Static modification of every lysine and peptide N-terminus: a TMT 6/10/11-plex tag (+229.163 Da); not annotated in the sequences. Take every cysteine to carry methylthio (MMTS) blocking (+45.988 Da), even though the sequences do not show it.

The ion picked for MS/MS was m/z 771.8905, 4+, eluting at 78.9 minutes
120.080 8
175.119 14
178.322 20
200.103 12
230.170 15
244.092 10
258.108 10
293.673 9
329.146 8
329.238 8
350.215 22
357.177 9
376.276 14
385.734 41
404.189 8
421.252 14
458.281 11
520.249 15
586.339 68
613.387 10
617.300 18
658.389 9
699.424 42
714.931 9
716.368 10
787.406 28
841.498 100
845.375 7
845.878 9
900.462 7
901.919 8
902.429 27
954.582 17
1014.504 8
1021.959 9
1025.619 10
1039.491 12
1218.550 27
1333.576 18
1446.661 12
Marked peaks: -
Proposed peptide: no peptide assigned
Precursor neutral mass: 3083.533 Da

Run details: Sample from Mus musculus. Sample conditions: strain: C57BL/6J; material: quadriceps muscle; extract: TiO2 phosphopeptide enrichment (acetyl-lysine flow-through); sex: female; mixed groups: young, aged, aged + Corylin, pooled reference. Protease: trypsin. Instrument of acquisition: Orbitrap Fusion Lumos.